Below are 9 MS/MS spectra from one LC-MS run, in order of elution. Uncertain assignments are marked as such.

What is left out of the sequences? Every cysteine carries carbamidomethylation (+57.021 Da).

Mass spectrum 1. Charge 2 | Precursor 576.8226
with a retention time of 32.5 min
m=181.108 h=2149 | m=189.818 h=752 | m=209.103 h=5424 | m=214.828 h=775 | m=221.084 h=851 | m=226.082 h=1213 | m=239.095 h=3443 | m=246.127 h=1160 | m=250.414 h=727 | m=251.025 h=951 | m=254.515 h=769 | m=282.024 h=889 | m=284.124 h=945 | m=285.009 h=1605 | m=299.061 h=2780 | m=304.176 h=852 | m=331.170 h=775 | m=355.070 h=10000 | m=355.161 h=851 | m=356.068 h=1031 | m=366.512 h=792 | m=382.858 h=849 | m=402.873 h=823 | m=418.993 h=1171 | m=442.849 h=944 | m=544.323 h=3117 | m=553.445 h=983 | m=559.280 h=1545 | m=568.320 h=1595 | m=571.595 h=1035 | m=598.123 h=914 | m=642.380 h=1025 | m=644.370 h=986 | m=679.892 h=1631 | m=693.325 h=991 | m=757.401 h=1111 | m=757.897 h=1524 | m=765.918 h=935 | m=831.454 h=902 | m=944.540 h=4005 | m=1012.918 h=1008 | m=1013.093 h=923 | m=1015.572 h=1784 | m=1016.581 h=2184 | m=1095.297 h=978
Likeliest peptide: HALDTLEVVR
Reliability: fairly confident
Other candidates: n/a
Explained peaks: 209.103 [b2], 944.540 [y8], 1016.581 [y9 isotope], 181.108 [a2], 1015.572 [y9], 568.320 [precursor-NH3++], 831.454 [y7], 304.176 [b3-H2O]

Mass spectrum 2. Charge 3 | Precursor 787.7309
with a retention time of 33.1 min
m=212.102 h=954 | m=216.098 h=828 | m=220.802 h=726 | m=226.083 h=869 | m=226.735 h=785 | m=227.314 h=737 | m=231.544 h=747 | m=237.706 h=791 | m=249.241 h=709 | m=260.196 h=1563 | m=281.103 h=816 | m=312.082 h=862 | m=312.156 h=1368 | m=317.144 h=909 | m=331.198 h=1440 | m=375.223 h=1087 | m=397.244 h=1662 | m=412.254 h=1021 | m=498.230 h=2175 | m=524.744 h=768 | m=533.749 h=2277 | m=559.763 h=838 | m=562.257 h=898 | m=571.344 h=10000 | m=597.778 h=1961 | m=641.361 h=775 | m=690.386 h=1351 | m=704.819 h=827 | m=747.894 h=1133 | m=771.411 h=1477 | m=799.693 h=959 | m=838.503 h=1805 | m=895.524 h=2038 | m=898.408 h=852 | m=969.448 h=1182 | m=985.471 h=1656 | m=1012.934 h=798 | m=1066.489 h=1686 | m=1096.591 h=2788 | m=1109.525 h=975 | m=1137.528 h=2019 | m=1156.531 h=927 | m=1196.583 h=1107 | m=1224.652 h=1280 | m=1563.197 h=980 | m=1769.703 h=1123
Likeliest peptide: APPSRDGGEAGAAGAGGSGPGIPVDIK
Reliability: fairly confident
Other candidates: n/a
Explained peaks: 571.344 [y5], 1096.591 [y12], 533.749 [b12++], 498.230 [b11++], 895.524 [y9], 1137.528 [b13], 597.778 [b14++], 838.503 [y8], 1066.489 [b12], 985.471 [b24-NH3++], 260.196 [y2], 312.156 [int. PVD], 1224.652 [y14], 747.894 [y18++], 375.223 [y3], 1109.525 [a13], 212.102 [int. GPG], 524.744 [b12-H2O++]

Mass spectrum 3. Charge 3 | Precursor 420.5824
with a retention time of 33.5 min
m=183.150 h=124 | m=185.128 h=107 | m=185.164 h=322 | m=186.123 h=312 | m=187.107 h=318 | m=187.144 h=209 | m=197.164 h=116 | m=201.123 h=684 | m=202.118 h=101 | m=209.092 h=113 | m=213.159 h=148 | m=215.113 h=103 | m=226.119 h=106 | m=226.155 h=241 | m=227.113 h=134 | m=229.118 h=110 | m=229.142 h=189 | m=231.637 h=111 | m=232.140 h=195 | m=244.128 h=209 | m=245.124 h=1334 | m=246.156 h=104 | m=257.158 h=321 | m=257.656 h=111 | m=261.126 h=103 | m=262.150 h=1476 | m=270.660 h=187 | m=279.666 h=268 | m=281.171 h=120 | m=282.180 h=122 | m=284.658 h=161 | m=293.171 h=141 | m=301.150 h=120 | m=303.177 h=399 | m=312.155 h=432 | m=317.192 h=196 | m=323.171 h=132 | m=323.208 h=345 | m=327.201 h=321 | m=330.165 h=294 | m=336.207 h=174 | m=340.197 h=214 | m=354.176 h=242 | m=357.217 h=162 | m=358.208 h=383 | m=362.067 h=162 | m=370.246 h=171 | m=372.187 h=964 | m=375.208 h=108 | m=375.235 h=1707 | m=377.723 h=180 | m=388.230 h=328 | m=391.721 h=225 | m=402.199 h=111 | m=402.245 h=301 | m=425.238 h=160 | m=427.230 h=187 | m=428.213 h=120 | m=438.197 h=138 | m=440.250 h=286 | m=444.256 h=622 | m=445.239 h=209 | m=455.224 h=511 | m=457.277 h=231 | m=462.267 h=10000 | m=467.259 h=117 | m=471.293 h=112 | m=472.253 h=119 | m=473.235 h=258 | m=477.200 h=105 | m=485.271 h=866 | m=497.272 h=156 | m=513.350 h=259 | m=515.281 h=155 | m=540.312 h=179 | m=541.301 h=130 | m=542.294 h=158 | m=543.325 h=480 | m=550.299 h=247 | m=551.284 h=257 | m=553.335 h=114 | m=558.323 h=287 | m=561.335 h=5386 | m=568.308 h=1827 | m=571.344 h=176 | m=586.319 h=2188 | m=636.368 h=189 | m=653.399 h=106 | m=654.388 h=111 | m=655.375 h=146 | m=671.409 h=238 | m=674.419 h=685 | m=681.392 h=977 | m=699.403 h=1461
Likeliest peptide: AGKDLTIVSLSR
Reliability: confident
Other candidates: n/a
Explained peaks: 462.267 [y4], 561.335 [y5], 586.319 [b6], 568.308 [b6-H2O], 375.235 [y3], 262.150 [y2], 699.403 [b7], 245.124 [y2-NH3], 681.392 [b7-H2O], 372.187 [b4], 485.271 [b5], 674.419 [y6], 201.123 [int. SL], 444.256 [y4-H2O], 543.325 [y5-H2O], 312.155 [int. DLT-H2O], 358.208 [y3-NH3], 185.164 [int. IV-CO], 257.158 [b3], 187.107 [int. VS], 186.123 [int. GK], 330.165 [int. DLT], 558.323 [a6], 354.176 [b4-H2O], 671.409 [a7], 457.277 [a5], 445.239 [y4-NH3], 244.128 [int. KD], 284.658 [b6-H2O++], 213.159 [int. IV], 301.150 [int. GKD], 281.171 [y5++], 467.259 [b5-H2O], 231.637 [y4++], 229.118 [int. DL]

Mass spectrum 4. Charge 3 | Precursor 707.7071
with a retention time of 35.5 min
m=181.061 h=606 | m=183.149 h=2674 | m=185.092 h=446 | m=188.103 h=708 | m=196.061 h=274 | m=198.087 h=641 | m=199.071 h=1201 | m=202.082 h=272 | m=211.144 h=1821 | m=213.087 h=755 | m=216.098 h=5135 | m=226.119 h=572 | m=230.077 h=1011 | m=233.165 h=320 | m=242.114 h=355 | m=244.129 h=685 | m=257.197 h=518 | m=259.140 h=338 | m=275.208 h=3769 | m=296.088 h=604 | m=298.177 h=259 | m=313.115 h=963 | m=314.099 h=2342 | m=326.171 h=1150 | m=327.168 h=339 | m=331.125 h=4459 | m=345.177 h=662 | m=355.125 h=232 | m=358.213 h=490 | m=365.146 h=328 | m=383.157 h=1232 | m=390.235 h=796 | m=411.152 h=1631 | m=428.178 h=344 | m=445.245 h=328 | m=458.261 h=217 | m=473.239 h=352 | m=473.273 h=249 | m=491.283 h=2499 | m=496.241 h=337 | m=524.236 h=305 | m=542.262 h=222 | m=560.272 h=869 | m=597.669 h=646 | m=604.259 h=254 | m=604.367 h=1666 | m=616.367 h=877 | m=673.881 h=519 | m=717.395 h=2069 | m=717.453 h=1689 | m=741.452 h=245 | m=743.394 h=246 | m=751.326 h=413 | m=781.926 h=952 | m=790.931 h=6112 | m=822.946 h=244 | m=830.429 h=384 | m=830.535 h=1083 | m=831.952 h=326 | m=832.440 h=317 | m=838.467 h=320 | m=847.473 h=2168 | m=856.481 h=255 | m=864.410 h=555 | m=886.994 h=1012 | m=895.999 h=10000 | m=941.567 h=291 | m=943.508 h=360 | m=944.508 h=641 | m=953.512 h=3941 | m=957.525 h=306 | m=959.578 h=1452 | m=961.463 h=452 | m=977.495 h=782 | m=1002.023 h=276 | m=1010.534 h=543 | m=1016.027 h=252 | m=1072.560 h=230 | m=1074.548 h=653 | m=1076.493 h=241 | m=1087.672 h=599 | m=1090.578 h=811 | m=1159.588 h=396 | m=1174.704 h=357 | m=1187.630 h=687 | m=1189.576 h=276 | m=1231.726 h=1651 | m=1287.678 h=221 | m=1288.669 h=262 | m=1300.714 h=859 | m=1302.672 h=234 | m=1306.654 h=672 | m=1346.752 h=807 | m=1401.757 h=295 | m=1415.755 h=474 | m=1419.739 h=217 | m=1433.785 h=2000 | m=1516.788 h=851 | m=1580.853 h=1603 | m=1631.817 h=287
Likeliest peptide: TNDPIFSDGSKEILITDKK
Reliability: confident
Other candidates: n/a
Explained peaks: 895.999 [y16++], 790.931 [y14++], 216.098 [b2], 331.125 [b3], 953.512 [y17++], 275.208 [y2], 183.149 [int. PI-CO], 491.283 [y4], 314.099 [b3-NH3], 847.473 [y15++], 717.395 [y13++], 1433.785 [y13], 211.144 [int. PI], 717.453 [y6], 604.367 [y5], 1231.726 [y11], 411.152 [b4-NH3], 1580.853 [y14], 959.578 [y8], 199.071 [b2-NH3], 326.171 [int. DPI], 830.535 [y7], 886.994 [y16-H2O++], 230.077 [int. ND], 313.115 [b3-H2O], 781.926 [y14-H2O++], 616.367 [y11++], 560.272 [int. PIFSD], 1346.752 [y12], 390.235 [y3], 213.087 [int. DP], 188.103 [a2], 244.129 [int. DK], 345.177 [int. SKE], 597.669 [y16+++], 198.087 [b2-H2O], 944.508 [y17-H2O++], 1087.672 [y9], 1010.534 [y18++], 673.881 [y12++], 257.197 [y2-H2O], 358.213 [int. PIF], 185.092 [int. DP-CO], 1174.704 [y10], 473.239 [int. DPIF], 428.178 [b4], 327.168 [int. SKE-H2O], 445.245 [int. PIFS], 838.467 [y15-H2O++], 524.236 [b5-NH3], 941.567 [y8-H2O], 1002.023 [y18-NH3++], 202.082 [int. ND-CO], 473.273 [y4-H2O], 458.261 [int. SKEI]

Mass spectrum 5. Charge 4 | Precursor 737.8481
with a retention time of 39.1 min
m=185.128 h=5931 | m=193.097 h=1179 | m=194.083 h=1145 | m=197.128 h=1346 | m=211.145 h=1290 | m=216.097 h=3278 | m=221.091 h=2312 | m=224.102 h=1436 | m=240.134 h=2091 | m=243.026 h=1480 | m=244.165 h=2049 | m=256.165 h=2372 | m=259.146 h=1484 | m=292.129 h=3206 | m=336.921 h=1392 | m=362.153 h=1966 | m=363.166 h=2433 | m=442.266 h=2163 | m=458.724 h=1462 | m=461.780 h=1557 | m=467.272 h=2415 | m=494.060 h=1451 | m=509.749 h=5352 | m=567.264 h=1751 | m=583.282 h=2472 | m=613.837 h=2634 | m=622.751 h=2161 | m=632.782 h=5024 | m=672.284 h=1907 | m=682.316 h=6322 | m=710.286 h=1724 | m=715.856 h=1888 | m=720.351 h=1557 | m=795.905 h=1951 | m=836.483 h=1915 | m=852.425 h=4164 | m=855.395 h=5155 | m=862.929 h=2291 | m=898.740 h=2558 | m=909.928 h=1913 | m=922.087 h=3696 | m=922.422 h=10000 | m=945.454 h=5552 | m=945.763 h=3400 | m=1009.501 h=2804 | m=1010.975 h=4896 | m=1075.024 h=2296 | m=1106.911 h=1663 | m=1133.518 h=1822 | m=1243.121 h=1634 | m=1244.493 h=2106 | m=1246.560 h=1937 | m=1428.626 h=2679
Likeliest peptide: IAAEGNEDKMADNILVMDVEGTDGRER
Reliability: confident
Other candidates: n/a
Explained peaks: 922.422 [y25+++ isotope], 682.316 [y12++], 185.128 [b2], 945.454 [y17++], 509.749 [y9++], 855.395 [y23+++], 632.782 [y11++], 1010.975 [y18++], 852.425 [y15++], 922.087 [y25+++], 945.763 [y26+++], 256.165 [b3], 1075.024 [y19++], 909.928 [y16++], 1133.518 [y10], 567.264 [y10++], 259.146 [y4++]

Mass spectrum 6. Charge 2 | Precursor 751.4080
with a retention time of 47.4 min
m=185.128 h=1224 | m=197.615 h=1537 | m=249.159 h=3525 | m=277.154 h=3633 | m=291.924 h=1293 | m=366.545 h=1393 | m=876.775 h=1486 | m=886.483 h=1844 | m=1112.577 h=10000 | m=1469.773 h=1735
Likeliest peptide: LYLPEEIQLPMR
Reliability: fairly confident
Other candidates: n/a
Explained peaks: 1112.577 [y9], 277.154 [b2], 249.159 [a2], 886.483 [y7]

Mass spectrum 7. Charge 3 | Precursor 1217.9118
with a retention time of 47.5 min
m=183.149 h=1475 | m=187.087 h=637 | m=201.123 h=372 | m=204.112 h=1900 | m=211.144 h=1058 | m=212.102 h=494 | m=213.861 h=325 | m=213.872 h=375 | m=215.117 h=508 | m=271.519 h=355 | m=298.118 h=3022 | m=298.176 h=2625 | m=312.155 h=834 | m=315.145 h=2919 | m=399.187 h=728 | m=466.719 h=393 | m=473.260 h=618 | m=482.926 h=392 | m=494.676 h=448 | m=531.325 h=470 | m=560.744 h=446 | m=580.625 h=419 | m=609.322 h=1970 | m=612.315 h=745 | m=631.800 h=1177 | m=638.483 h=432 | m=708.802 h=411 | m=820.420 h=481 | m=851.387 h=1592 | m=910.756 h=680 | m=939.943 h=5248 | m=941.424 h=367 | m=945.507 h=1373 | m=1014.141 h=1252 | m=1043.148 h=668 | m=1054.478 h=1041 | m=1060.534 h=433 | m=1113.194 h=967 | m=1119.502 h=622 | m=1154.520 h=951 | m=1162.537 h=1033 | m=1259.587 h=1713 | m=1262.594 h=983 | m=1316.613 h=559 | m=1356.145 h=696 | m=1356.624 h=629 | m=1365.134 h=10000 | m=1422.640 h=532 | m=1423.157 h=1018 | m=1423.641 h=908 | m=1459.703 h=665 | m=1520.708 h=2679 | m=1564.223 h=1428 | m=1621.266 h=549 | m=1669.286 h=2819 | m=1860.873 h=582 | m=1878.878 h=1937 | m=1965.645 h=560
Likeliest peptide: WQPLSPVDPNPIAENDPFSLGDSDDEREAVVSR
Reliability: fairly confident
Other candidates: n/a
Explained peaks: 1365.134 [y25++], 939.943 [y17++], 298.118 [b2-NH3], 315.145 [b2], 1669.286 [y31++], 1520.708 [y28++], 298.176 [int. PLS], 609.322 [int. PLSPVD], 1878.878 [y17], 1259.587 [y23++], 183.149 [int. PL-CO], 1564.223 [y29++], 945.507 [y8], 631.800 [y11++], 211.144 [int. PL], 1054.478 [y19++], 1262.594 [y11], 1113.194 [y31+++], 1154.520 [y21++], 312.155 [int. PVD], 612.315 [b5], 399.187 [int. SPVD], 1356.624 [y25-NH3++], 473.260 [y8++], 1860.873 [y17-H2O], 1316.613 [y24++], 1422.640 [y26++], 212.102 [int. PN], 531.325 [y5], 1060.534 [y9], 201.123 [int. LS]

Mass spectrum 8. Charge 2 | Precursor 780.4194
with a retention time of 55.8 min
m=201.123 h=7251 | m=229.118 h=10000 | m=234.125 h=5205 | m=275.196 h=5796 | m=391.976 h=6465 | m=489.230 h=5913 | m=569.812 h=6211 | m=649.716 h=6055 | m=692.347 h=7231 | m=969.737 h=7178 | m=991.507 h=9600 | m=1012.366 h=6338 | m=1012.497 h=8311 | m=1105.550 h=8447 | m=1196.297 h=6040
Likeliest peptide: VELINWIESELSK
Reliability: fairly confident
Other candidates: n/a
Explained peaks: 229.118 [b2], 991.507 [y8], 1105.550 [y9], 201.123 [a2], 692.347 [y6]

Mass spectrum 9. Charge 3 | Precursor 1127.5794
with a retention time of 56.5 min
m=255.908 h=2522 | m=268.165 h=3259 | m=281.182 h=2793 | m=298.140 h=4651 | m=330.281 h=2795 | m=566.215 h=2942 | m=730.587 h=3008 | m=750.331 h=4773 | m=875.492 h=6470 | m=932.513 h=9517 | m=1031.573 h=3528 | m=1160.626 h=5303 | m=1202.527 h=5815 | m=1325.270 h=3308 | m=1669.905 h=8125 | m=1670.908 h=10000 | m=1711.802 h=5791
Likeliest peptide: TAEFNATHVCAPEALVPAVLEEVGSVTNTVVR
Reliability: tentative
Other candidates: n/a
Explained peaks: 1670.908 [y16 isotope], 932.513 [y9], 1669.905 [y16], 875.492 [y8], 1202.527 [b11], 1711.802 [b16], 1160.626 [y11], 750.331 [b14++], 298.140 [int. APE], 1031.573 [y10], 268.165 [int. VPA]

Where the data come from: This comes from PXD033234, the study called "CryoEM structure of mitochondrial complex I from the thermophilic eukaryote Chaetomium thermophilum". Origin (species): Thermochaetoides thermophila. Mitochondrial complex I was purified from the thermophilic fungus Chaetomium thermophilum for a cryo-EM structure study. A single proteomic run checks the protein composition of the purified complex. Sample details: material: purified mitochondrial complex I. The proteins were cleaved with trypsin. Mass spectrometer Orbitrap Fusion Lumos, fragmentation HCD.